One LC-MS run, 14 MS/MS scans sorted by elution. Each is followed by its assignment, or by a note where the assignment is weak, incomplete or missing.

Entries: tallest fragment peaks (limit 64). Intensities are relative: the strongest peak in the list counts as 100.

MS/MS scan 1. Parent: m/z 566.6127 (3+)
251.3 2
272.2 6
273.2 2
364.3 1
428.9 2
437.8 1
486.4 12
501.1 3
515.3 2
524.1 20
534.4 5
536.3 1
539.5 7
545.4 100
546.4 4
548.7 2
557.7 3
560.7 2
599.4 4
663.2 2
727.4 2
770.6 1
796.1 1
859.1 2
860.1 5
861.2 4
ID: [TMT6plex]-RDPEEDGM[Oxidation]M[Oxidation]K[TMT6plex]
Assignment confidence: fairly confident, 90%
Modified residues: a TMT 6/10/11-plex tag on the N-terminus, oxidation on M8, oxidation on M9 and a TMT 6/10/11-plex tag on K10
Interpreted peaks: 428.9 is b5(2+); 486.4 is y6(2+) or b6(2+); 501.1 is b2; 599.4 is y8(2+)

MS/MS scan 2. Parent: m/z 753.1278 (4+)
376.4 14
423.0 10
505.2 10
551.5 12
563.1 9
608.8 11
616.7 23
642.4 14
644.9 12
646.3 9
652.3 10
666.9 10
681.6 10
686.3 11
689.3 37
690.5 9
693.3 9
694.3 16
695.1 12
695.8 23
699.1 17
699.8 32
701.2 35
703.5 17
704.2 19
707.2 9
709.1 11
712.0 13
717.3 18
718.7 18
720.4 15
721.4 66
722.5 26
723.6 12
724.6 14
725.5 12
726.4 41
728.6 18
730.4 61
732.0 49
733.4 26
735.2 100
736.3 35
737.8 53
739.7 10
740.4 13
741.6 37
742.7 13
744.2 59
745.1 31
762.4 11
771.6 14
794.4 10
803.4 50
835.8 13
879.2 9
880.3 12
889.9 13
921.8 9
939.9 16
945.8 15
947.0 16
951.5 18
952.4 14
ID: [TMT6plex]-K[TMT6plex]QEEEEGTTDTATSSSNNHEK[TMT6plex]
Assignment confidence: confident, 99%
Modified residues: a TMT 6/10/11-plex tag on the N-terminus, a TMT 6/10/11-plex tag on K1 and a TMT 6/10/11-plex tag on K21
Interpreted peaks: 376.4 is y1; 423.0 is b3(2+); 505.2 is y2; 642.4 is y3; 644.9 is b7(2+); 652.3 is y10(2+); 803.4 is b10(2+); 889.9 is y15(2+) or b12(2+); 939.9 is b13(2+)

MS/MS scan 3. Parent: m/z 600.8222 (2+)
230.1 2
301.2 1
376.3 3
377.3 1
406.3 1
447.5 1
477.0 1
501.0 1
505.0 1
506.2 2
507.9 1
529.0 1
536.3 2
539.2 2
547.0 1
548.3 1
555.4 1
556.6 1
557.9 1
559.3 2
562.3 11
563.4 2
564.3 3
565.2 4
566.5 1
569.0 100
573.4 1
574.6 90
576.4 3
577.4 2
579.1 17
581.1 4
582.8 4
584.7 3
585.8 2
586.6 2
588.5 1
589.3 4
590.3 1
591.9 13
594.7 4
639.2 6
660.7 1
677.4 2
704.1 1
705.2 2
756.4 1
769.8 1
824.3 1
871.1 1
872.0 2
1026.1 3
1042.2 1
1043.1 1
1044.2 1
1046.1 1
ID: [TMT6plex]-EHMQAVTR
Assignment confidence: leaning, 75%
Close rivals: another sequence or form, doubtful, 25%
Interpreted peaks: 574.6 is y5; 591.9 is precursor-H2O(2+)

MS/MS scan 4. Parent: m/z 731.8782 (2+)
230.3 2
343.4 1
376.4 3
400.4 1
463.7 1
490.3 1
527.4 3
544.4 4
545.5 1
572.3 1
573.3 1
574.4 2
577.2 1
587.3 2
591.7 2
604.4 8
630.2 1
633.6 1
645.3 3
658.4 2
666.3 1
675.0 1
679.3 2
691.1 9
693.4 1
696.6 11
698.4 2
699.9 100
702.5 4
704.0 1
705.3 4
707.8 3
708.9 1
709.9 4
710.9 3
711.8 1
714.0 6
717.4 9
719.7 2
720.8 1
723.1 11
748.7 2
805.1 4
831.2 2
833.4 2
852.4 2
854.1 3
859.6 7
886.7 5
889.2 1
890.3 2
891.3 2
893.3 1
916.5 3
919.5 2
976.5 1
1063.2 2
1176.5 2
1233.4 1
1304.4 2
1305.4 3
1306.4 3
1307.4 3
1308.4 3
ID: [TMT6plex]-GLSGWEGPSTSR
Assignment confidence: fairly confident, 90%
Modified residues: a TMT 6/10/11-plex tag on the N-terminus
Interpreted peaks: 527.4 is b4-NH3; 544.4 is b4; 545.5 is b4 13C; 604.4 is y6; 702.5 is a5; 723.1 is precursor-H2O(2+); 859.6 is b6; 916.5 is b7; 919.5 is y8

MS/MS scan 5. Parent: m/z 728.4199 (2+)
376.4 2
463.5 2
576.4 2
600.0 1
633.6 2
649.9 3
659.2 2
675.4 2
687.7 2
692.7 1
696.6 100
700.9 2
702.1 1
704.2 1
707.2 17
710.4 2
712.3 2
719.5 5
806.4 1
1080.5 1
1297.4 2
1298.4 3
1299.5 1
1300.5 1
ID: [TMT6plex]-ATTM[Oxidation]MVLSK[TMT6plex]
Assignment confidence: fairly confident, 85%
Close rivals: another sequence or form, doubtful, 15%
Modified residues: a TMT 6/10/11-plex tag on the N-terminus, oxidation on M4 and a TMT 6/10/11-plex tag on K9
Interpreted peaks: 576.4 is y3; 719.5 is precursor-H2O(2+); 1080.5 is b8

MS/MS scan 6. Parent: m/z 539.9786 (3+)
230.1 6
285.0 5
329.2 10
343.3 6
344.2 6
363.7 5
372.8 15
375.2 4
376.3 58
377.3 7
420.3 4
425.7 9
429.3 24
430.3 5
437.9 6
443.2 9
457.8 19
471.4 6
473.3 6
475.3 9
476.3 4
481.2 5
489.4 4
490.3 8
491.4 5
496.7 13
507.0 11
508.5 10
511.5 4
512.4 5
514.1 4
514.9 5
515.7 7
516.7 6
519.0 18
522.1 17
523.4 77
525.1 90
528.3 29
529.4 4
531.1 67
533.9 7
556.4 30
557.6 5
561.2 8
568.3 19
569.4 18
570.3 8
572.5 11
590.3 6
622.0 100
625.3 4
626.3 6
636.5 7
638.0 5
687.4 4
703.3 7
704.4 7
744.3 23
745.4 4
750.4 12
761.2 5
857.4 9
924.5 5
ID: [TMT6plex]-NLSEALGDNVK[TMT6plex]
Assignment confidence: confident, 99%
Modified residues: a TMT 6/10/11-plex tag on the N-terminus and a TMT 6/10/11-plex tag on K11
Interpreted peaks: 376.3 is y1; 377.3 is y1 13C; 429.3 is a2 or b6(2+); 437.9 is y6(2+); 457.8 is b7(2+); 473.3 is y7(2+); 475.3 is y2; 572.5 is b9(2+) or y9-H2O(2+); 622.0 is b10(2+); 638.0 is y10(2+); 744.3 is b5; 745.4 is b5 13C; 857.4 is b6

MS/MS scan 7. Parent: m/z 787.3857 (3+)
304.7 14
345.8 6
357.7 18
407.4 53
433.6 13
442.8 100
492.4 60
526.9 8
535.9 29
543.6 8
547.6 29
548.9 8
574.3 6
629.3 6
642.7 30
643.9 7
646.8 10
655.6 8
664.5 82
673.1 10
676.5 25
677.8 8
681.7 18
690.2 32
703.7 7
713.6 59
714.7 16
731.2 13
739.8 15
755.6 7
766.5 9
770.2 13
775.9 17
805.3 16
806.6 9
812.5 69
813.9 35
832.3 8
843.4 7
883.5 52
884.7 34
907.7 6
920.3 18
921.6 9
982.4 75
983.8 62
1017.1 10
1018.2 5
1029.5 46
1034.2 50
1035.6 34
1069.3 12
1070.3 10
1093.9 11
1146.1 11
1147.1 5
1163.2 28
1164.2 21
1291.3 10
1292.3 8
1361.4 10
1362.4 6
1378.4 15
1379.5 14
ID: [TMT6plex]-ELAVAVAVSQENDEENEER
Assignment confidence: confident, 99%
Modified residues: a TMT 6/10/11-plex tag on the N-terminus
Interpreted peaks: 676.5 is y5; 690.2 is y11(2+); 713.6 is b5; 714.7 is b5 13C; 739.8 is y12(2+); 805.3 is y6; 812.5 is b6; 843.4 is b14(2+); 883.5 is b7; 907.7 is b15(2+); 920.3 is y7; 982.4 is b8; 1029.5 is b17(2+); 1034.2 is y8; 1093.9 is b18(2+); 1378.4 is y11; 1379.5 is y11 13C

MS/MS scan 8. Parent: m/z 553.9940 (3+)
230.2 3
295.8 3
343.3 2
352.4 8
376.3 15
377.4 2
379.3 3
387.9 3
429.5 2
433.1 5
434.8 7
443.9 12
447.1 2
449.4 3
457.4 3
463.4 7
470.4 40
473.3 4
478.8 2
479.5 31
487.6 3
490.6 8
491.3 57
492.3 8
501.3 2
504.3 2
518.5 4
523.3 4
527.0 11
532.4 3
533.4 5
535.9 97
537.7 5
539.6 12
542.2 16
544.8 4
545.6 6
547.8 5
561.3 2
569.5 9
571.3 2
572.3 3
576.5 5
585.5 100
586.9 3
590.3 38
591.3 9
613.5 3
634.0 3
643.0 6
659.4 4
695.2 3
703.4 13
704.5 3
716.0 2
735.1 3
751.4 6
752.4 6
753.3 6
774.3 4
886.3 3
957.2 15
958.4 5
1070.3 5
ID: [TMT6plex]-LVDNNTALVDK[TMT6plex]
Assignment confidence: confident, 99%
Modified residues: a TMT 6/10/11-plex tag on the N-terminus and a TMT 6/10/11-plex tag on K11
Interpreted peaks: 343.3 is b1; 352.4 is y4(2+); 376.3 is y1; 377.4 is y1 13C; 387.9 is y5(2+); 443.9 is b6(2+); 470.4 is b7-H2O(2+); 473.3 is y2-H2O; 479.5 is b7(2+); 491.3 is y2; 492.3 is y2 13C; 527.0 is b8-H2O(2+); 535.9 is b8(2+); 572.3 is y3-H2O; 585.5 is b9(2+); 590.3 is y3; 591.3 is y3 13C; 659.4 is y10(2+); 703.4 is y4; 704.5 is y4 13C; 774.3 is y5; 886.3 is b6; 957.2 is b7; 958.4 is b7 13C

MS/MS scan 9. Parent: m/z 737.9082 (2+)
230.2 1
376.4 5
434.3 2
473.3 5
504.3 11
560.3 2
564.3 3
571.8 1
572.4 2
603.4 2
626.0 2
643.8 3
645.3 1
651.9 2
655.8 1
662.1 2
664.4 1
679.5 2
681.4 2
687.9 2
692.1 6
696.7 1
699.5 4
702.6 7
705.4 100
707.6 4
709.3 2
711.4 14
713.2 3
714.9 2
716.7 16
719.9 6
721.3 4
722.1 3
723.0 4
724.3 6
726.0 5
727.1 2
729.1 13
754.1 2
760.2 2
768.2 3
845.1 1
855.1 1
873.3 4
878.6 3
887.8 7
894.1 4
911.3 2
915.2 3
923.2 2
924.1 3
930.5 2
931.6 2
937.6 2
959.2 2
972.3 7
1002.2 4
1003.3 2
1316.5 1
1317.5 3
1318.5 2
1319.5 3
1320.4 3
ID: [TMT6plex]-GYNGFFSPK[TMT6plex]
Assignment confidence: fairly confident, 90%
Modified residues: a TMT 6/10/11-plex tag on the N-terminus and a TMT 6/10/11-plex tag on K9
Interpreted peaks: 376.4 is y1; 473.3 is y2; 504.3 is y7-H2O(2+); 564.3 is b3; 603.4 is b4-H2O; 729.1 is precursor-H2O(2+); 768.2 is b5

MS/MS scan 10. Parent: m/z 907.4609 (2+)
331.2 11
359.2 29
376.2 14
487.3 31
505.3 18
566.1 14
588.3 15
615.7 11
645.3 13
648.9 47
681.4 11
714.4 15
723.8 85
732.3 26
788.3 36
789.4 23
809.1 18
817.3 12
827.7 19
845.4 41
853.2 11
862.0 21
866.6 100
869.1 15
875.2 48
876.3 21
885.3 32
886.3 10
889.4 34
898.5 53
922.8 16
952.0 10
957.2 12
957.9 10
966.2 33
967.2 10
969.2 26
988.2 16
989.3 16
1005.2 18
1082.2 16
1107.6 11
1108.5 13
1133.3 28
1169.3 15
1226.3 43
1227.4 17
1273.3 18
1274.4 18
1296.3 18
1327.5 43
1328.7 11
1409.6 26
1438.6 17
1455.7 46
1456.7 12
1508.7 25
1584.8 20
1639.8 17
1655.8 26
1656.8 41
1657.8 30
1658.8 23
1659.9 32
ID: [TMT6plex]-EQTGSIC[Carbamidomethyl]QYLVMR
Assignment confidence: confident, 99%
Modified residues: a TMT 6/10/11-plex tag on the N-terminus and carbamidomethylation on C7
Interpreted peaks: 331.2 is a1; 359.2 is b1; 487.3 is b2; 588.3 is b3; 645.3 is b4; 681.4 is y5; 714.4 is b5-H2O; 732.3 is b5; 809.1 is y6; 845.4 is b6; 898.5 is precursor-H2O(2+); 969.2 is y7; 1005.2 is b7; 1082.2 is y8; 1133.3 is b8; 1169.3 is y9; 1226.3 is y10; 1227.4 is y10 13C; 1296.3 is b9; 1327.5 is y11; 1409.6 is b10; 1438.6 is y12-NH3; 1455.7 is y12; 1456.7 is y12 13C; 1508.7 is b11; 1639.8 is b12

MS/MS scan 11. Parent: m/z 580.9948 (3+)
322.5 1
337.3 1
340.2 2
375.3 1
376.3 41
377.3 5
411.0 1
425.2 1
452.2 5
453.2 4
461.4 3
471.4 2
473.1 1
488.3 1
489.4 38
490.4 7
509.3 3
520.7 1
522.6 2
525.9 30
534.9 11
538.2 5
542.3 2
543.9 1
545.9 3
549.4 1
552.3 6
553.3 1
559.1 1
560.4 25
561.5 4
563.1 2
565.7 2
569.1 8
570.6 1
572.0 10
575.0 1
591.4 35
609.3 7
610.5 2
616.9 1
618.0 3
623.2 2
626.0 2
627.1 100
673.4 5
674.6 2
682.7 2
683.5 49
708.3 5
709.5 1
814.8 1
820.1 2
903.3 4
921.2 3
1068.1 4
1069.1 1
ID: [TMT6plex]-ATC[Carbamidomethyl]EETFLAIK[TMT6plex]
Assignment confidence: confident, 99%
Modified residues: a TMT 6/10/11-plex tag on the N-terminus, carbamidomethylation on C3 and a TMT 6/10/11-plex tag on K11
Interpreted peaks: 376.3 is y1; 377.3 is y1 13C; 489.4 is y2; 490.4 is y2 13C; 525.9 is y7(2+); 534.9 is b7(2+); 542.3 is y3-H2O; 560.4 is y3; 561.5 is y3 13C; 591.4 is b8(2+); 627.1 is b9(2+); 673.4 is y4; 674.6 is y4 13C; 683.5 is b10(2+); 903.3 is b6-H2O; 921.2 is b6

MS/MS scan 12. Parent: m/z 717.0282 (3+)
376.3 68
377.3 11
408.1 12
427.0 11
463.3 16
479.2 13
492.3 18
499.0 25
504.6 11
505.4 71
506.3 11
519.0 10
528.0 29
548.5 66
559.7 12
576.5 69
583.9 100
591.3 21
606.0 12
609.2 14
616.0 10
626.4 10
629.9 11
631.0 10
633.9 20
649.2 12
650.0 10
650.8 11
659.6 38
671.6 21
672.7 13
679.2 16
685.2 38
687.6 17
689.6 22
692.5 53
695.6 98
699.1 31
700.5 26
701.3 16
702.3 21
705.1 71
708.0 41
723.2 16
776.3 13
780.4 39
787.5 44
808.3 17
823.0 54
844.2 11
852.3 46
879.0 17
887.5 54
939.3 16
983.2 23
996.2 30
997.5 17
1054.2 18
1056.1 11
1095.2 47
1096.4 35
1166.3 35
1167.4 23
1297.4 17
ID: [TMT6plex]-AFVDNYGVAMEM[Oxidation]AEK[TMT6plex]
Assignment confidence: confident, 99%
Modified residues: a TMT 6/10/11-plex tag on the N-terminus, oxidation on M12 and a TMT 6/10/11-plex tag on K15
Interpreted peaks: 376.3 is y1; 377.3 is y1 13C; 492.3 is y6(2+); 499.0 is b7(2+); 505.4 is y2; 506.3 is y2 13C; 528.0 is y7(2+); 548.5 is b8(2+); 583.9 is b9(2+); 606.0 is y9(2+); 649.2 is b10(2+); 687.6 is y10(2+); 723.2 is y4; 776.3 is b5; 787.5 is b12(2+); 823.0 is b13(2+); 852.3 is y5; 887.5 is b14(2+); 939.3 is b6; 983.2 is y6; 996.2 is b7; 1054.2 is y7; 1166.3 is b9; 1167.4 is b9 13C; 1297.4 is b10

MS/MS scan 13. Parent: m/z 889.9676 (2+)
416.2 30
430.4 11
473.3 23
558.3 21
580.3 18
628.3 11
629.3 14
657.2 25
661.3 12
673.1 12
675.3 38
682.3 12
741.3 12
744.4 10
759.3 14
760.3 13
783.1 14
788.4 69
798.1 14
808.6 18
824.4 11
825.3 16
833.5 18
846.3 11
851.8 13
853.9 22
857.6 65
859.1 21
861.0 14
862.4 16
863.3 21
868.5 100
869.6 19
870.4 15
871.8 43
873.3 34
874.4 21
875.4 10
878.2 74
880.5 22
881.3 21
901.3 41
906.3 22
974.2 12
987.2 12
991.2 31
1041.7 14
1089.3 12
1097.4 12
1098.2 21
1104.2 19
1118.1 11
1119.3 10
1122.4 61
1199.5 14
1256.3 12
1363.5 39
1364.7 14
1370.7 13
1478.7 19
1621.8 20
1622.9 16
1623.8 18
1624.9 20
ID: [TMT6plex]-ADMQILPVSGEFSR
Assignment confidence: confident, 99%
Modified residues: a TMT 6/10/11-plex tag on the N-terminus
Interpreted peaks: 416.2 is b2; 657.2 is b4-H2O; 675.3 is b4; 682.3 is y6 or y12(2+); 788.4 is b5; 873.3 is a6; 878.2 is y8; 901.3 is b6; 991.2 is y9; 1097.4 is b8; 1104.2 is y10; 1363.5 is y12; 1364.7 is y12 13C; 1370.7 is b11; 1478.7 is y13

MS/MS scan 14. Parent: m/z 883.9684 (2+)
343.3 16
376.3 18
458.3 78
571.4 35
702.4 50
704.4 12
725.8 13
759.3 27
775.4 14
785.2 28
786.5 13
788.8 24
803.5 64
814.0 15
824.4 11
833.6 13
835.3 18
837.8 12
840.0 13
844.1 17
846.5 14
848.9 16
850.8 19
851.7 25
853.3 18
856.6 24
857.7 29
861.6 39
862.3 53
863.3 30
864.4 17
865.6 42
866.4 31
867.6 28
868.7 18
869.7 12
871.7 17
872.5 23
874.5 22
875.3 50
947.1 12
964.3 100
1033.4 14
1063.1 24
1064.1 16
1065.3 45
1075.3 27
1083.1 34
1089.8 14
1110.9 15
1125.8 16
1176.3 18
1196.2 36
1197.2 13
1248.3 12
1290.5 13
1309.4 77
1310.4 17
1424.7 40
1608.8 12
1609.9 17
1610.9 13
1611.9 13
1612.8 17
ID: [TMT6plex]-LDLMTPYLNTSNR
Assignment confidence: confident, 99%
Modified residues: a TMT 6/10/11-plex tag on the N-terminus
Interpreted peaks: 343.3 is b1; 376.3 is y3; 458.3 is b2; 571.4 is b3; 702.4 is b4; 704.4 is y6; 775.4 is a5; 803.5 is b5; 875.3 is precursor-H2O(2+); 964.3 is y8; 1065.3 is y9; 1196.2 is y10; 1197.2 is y10 13C; 1290.5 is b9; 1309.4 is y11; 1310.4 is y11 13C; 1424.7 is y12

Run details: The sample originates from Homo sapiens. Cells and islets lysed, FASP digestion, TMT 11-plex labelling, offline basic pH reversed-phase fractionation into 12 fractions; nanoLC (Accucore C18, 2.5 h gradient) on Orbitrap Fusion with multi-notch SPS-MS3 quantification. Sample details: run type: fraction series; material: hiPSC-derived pancreatic endocrine cells and adult pancreatic islets (mixed in TMT pool); extract: basic pH reversed-phase peptide fraction. The proteins underwent trypsin digestion. How were the spectra acquired? On Orbitrap Fusion, using CID. Low-resolution MS/MS; allow 0.5 m/z on fragment masses.